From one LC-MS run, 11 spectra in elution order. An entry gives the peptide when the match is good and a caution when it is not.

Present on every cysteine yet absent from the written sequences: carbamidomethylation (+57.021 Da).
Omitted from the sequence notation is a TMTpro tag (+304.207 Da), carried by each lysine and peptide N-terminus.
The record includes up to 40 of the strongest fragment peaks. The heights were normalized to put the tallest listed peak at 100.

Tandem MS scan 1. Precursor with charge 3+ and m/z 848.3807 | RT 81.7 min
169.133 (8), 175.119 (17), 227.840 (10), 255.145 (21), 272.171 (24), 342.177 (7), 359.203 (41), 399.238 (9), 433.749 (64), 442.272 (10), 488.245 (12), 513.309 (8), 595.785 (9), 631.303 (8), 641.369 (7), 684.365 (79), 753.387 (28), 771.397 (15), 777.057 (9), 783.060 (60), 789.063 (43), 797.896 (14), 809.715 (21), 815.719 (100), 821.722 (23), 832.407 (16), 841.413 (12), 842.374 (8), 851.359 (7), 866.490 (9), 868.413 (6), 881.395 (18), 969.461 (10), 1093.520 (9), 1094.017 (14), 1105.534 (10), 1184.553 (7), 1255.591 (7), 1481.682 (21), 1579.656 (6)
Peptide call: HAQRS[Phospho]PEASQTDS[Phospho]PVESPR
Chance of being right: 0.99
Error: +1.1 ppm
Annotation: 175.119 = y1, 272.171 = y2, 359.203 = y3, 488.245 = y4, 684.365 = y6, 851.359 = y7, 1579.656 = y14, 442.272 = b1, 513.309 = b2, 641.369 = b3, 399.238 = b4^2+, 595.785 = b7^2+, 631.303 = b8^2+, 255.145 = y2-NH3, 342.177 = y3-NH3, 753.387 = y7-H3PO4, 868.413 = y8-H3PO4, 969.461 = y9-H3PO4, 1184.553 = y11-H3PO4, 1255.591 = y12-H3PO4, 1481.682 = y14-H3PO4, 866.490 = b5-H3PO4, 433.749 = b5-H3PO4^2+, 797.896 = b12-H3PO4^2+, 881.395 = b13-H3PO4^2+, 815.719 = precursor-H3PO4^3+, 842.374 = precursor-H2O^3+

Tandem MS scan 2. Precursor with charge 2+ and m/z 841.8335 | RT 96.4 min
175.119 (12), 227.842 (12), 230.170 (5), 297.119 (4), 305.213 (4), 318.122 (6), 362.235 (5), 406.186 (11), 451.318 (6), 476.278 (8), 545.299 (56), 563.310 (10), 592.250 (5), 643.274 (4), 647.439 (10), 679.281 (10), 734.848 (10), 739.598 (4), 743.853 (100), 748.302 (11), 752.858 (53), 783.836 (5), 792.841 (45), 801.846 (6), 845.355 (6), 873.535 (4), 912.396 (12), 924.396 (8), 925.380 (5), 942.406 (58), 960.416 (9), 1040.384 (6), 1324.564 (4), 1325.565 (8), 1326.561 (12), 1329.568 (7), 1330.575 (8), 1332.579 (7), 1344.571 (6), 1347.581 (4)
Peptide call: GNS[Phospho]PPS[Phospho]SGEACR
Chance of being right: 0.90
Other contenders: GNS[Phospho]PPSS[Phospho]GEACR (prob. 0.05)
Positional isomers that this scan does not fully resolve.
Error: +1.9 ppm
Annotation (best match): 175.119 = y1, 406.186 = y3, 592.250 = y5, 679.281 = y6, 1040.384 = y9, 362.235 = b1, 476.278 = b2, 643.274 = b3, 318.122 = y2-NH3, 748.302 = y7-H3PO4, 845.355 = y8-H3PO4, 942.406 = y9-H3PO4, 545.299 = b3-H3PO4, 792.841 = precursor-H3PO4^2+, 305.213 = tag ion

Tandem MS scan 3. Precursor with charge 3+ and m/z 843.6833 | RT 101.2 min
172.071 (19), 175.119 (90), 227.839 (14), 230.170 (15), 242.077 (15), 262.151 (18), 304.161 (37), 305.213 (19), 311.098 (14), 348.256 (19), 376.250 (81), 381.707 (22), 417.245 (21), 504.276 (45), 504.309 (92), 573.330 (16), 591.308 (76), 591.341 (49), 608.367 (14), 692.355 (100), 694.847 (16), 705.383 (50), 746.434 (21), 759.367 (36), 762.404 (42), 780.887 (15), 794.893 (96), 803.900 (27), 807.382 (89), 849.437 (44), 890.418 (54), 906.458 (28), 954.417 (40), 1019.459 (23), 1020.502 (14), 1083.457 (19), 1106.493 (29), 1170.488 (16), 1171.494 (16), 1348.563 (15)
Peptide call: AQSNGSGNGS[Phospho]DSEM[Oxidation]DTSSLER
Chance of being right: 0.90
Other contenders: AQSNGSGNGSDS[Phospho]EM[Oxidation]DTSSLER (prob. 0.10)
Positional isomers that this scan does not fully resolve.
Error: -0.6 ppm
Annotation (best match): 175.119 = y1, 304.161 = y2, 417.245 = y3, 504.276 = y4, 591.308 = y5, 692.355 = y6, 807.382 = y7, 954.417 = y8, 1083.457 = y9, 1170.488 = y10, 376.250 = b1, 504.309 = b2, 591.341 = b3, 705.383 = b4, 762.404 = b5, 849.437 = b6, 906.458 = b7, 1020.502 = b8, 890.418 = y8-CH4SO, 1019.459 = y9-CH4SO, 1106.493 = y10-CH4SO, 573.330 = b3-H2O, 348.256 = a1, 172.071 = int NG, 305.213 = tag ion, 1171.494 = y10 isotope

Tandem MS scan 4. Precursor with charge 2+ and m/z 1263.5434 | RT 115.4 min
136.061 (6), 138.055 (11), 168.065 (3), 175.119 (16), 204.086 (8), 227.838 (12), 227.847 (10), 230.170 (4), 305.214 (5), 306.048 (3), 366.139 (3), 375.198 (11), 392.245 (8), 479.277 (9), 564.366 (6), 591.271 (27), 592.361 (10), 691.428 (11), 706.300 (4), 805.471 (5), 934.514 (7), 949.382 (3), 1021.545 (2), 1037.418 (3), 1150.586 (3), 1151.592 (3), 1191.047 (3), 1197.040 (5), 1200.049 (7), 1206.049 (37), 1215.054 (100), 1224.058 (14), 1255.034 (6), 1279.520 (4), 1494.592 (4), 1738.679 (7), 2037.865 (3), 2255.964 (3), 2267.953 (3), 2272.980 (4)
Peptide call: SSLVNESENQSSSS[Phospho]DSEAER
Chance of being right: 0.35
Other contenders: SSLVNESENQSS[Phospho]SSDSEAER (prob. 0.30); SSLVNESENQSSS[Phospho]SDSEAER (prob. 0.25); SSLVNESENQS[Phospho]SSSDSEAER (prob. 0.10)
Positional isomers that this scan does not fully resolve.
Annotation (best match): 175.119 = y1, 375.198 = y3, 591.271 = y5, 706.300 = y6, 392.245 = b1, 479.277 = b2, 592.361 = b3, 691.428 = b4, 805.471 = b5, 934.514 = b6, 1021.545 = b7, 1150.586 = b8, 949.382 = y9-H3PO4, 1494.592 = y14-H3PO4, 564.366 = a3, 1255.034 = precursor-NH3^2+, 305.214 = tag ion, 1151.592 = b8 isotope

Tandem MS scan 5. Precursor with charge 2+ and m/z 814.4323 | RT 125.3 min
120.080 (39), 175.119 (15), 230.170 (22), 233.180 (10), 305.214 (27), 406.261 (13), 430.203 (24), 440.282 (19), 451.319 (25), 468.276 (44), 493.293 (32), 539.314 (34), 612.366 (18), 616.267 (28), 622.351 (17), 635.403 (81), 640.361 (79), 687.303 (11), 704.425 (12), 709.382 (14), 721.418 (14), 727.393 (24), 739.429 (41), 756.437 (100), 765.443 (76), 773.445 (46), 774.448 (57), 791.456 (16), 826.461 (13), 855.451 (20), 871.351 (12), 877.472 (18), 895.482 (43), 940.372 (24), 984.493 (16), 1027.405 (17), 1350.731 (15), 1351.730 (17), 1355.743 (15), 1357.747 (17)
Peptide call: YATVSS[Phospho]PSK
Chance of being right: 0.99
Error: -0.9 ppm
Annotation: 451.319 = y1, 635.403 = y3, 468.276 = b1, 539.314 = b2, 640.361 = b3, 739.429 = b4, 826.461 = b5, 704.425 = y4-H3PO4, 791.456 = y5-H3PO4, 622.351 = b3-H2O, 721.418 = b4-H2O, 895.482 = b6-H3PO4, 440.282 = a1, 612.366 = a3, 765.443 = precursor-H3PO4^2+, 305.214 = tag ion

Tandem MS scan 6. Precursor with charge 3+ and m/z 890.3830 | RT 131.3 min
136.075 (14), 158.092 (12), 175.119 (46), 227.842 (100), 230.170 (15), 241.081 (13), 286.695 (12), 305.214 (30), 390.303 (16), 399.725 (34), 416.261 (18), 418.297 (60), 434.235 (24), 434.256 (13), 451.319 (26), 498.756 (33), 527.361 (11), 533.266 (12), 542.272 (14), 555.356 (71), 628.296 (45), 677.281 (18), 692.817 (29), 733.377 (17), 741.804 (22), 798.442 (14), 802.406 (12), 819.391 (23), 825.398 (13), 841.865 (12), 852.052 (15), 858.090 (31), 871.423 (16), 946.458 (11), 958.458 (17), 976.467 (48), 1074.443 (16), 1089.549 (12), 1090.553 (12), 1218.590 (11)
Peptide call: IHQDS[Phospho]ESGDELSSS[Phospho]STEQIR
Chance of being right: 0.75
Other contenders: IHQDS[Phospho]ESGDELSSSS[Phospho]TEQIR (prob. 0.10); IHQDS[Phospho]ESGDELSSSST[Phospho]EQIR (prob. 0.05)
Positional isomers that this scan does not fully resolve.
Annotation (best match): 175.119 = y1, 416.261 = y3, 733.377 = y6, 1074.443 = y9, 418.297 = b1, 555.356 = b2, 798.442 = b4, 399.725 = b4^2+, 677.281 = b9^2+, 741.804 = b10^2+, 841.865 = b12^2+, 158.092 = y1-NH3, 802.406 = y7-H3PO4, 976.467 = y9-H3PO4, 1089.549 = y10-H3PO4, 1218.590 = y11-H3PO4, 434.235 = b5-H3PO4^2+, 498.756 = b6-H3PO4^2+, 542.272 = b7-H3PO4^2+, 628.296 = b9-H3PO4^2+, 692.817 = b10-H3PO4^2+, 390.303 = a1, 527.361 = a2, 305.214 = tag ion, 1090.553 = y10-H3PO4 isotope

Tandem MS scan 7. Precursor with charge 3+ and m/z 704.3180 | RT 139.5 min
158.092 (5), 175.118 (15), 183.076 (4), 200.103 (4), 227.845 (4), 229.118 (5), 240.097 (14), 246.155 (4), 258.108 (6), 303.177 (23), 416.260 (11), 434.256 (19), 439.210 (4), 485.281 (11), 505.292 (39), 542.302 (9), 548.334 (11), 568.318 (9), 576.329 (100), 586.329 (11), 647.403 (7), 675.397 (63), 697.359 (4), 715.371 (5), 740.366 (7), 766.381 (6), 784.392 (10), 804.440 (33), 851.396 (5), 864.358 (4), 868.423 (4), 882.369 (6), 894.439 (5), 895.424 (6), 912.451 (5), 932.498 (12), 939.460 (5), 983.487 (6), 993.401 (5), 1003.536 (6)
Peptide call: EAAVEQAQS[Phospho]ETS[Phospho]LGAR
Chance of being right: 0.90
Other contenders: EAAVEQAQS[Phospho]ET[Phospho]SLGAR (prob. 0.05)
Positional isomers that this scan does not fully resolve.
Error: +0.8 ppm
Annotation (best match): 175.118 = y1, 246.155 = y2, 303.177 = y3, 416.260 = y4, 434.256 = b1, 505.292 = b2, 576.329 = b3, 675.397 = b4, 804.440 = b5, 932.498 = b6, 1003.536 = b7, 158.092 = y1-NH3, 485.281 = y5-H3PO4, 586.329 = y6-H3PO4, 715.371 = y7-H3PO4, 882.369 = y8-H3PO4, 548.334 = a3, 647.403 = a4, 200.103 = int QA, 229.118 = int VE, 240.097 = int EQ-H2O, 258.108 = int EQ

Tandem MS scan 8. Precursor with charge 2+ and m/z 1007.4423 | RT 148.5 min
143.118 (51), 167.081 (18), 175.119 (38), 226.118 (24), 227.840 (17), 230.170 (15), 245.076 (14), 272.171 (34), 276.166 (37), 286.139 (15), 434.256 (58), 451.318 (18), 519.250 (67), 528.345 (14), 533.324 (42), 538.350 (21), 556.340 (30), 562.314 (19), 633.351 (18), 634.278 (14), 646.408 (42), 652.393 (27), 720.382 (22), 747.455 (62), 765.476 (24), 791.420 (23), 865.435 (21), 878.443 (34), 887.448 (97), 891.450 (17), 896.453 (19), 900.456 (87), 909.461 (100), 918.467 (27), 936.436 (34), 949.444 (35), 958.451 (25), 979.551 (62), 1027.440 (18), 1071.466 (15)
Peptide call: EVLTPTS[Phospho]TS[Phospho]DNETR
Chance of being right: 0.35
Other contenders: EVLTPT[Phospho]STS[Phospho]DNETR (prob. 0.15); EVLTPTST[Phospho]S[Phospho]DNETR (prob. 0.15); EVLTPT[Phospho]S[Phospho]TSDNETR (prob. 0.15); another sequence or form (prob. 0.20)
Positional isomers that this scan does not fully resolve.
Annotation (best match): 175.119 = y1, 276.166 = y2, 519.250 = y4, 634.278 = y5, 434.256 = b1, 533.324 = b2, 646.408 = b3, 747.455 = b4, 958.451 = precursor-H3PO4^2+

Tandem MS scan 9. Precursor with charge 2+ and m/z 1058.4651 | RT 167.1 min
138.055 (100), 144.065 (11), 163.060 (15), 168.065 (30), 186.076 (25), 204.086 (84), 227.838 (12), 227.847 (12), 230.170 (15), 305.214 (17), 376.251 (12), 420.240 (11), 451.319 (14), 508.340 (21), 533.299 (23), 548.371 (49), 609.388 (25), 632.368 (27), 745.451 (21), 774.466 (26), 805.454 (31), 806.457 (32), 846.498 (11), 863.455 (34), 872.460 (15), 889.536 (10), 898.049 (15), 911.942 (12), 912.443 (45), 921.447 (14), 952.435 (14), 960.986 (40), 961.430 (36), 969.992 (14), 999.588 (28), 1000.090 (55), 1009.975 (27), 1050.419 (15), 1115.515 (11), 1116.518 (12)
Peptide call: DVDVS[Phospho]EDS[Phospho]PPPLPER
Chance of being right: 0.60
Other contenders: another sequence or form (prob. 0.40)
Annotation: 805.454 = y7, 420.240 = b1, 305.214 = tag ion, 806.457 = y7 isotope

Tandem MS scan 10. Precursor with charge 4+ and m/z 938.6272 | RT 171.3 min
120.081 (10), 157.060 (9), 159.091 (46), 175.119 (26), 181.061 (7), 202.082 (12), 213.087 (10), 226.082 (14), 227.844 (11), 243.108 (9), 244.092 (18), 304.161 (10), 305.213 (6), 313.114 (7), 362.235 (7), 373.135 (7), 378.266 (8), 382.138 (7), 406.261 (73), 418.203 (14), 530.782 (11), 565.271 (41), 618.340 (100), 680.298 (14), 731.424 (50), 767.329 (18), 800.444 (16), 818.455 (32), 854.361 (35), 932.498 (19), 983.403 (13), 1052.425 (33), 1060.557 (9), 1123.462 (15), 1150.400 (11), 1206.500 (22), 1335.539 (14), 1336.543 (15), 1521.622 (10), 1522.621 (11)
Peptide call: TPDLSNQNS[Phospho]SDQANEEWETAS[Phospho]ESSDFNER
Chance of being right: 0.45
Other contenders: TPDLSNQNSS[Phospho]DQANEEWETAS[Phospho]ESSDFNER (prob. 0.35); TPDLSNQNSSDQANEEWET[Phospho]AS[Phospho]ESSDFNER (prob. 0.15)
Positional isomers that this scan does not fully resolve.
Annotation (best match): 175.119 = y1, 304.161 = y2, 418.203 = y3, 565.271 = y4, 680.298 = y5, 767.329 = y6, 854.361 = y7, 983.403 = y8, 1150.400 = y9, 406.261 = b1, 618.340 = b3, 731.424 = b4, 818.455 = b5, 932.498 = b6, 1060.557 = b7, 1052.425 = y9-H3PO4, 1123.462 = y10-H3PO4, 800.444 = b5-H2O, 378.266 = a1, 202.082 = int SN, 213.087 = int PD, 243.108 = int NQ, 244.092 = int DQ, 373.135 = int NEE, 120.081 = immonium F, 159.091 = immonium W, 305.213 = tag ion

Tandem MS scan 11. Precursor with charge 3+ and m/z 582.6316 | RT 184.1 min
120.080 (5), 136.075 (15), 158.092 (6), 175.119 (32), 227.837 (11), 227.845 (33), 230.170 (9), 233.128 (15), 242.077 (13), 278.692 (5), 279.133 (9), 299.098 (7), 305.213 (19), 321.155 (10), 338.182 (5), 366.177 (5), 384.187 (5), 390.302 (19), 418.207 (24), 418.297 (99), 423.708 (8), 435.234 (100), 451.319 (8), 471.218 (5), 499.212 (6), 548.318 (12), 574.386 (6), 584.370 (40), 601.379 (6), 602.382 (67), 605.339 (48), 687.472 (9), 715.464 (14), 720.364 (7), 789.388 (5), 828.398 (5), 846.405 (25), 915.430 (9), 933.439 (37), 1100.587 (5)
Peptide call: LPSLSGS[Phospho]DGIPYR
Chance of being right: 0.98
Error: +0.5 ppm
Annotation: 175.119 = y1, 338.182 = y2, 435.234 = y3, 548.318 = y4, 605.339 = y5, 720.364 = y6, 418.297 = b1, 602.382 = b3, 715.464 = b4, 158.092 = y1-NH3, 321.155 = y2-NH3, 418.207 = y3-NH3, 789.388 = y7-H3PO4, 846.405 = y8-H3PO4, 423.708 = y8-H3PO4^2+, 933.439 = y9-H3PO4, 584.370 = b3-H2O, 1100.587 = b9-H3PO4, 390.302 = a1, 574.386 = a3, 687.472 = a4, 136.075 = immonium Y, 305.213 = tag ion

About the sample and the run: Organism of origin: Homo sapiens. The sample: method: TMTpro 18-plex, Orbitrap HCD MS2. Digest: trypsin. These are HCD spectra.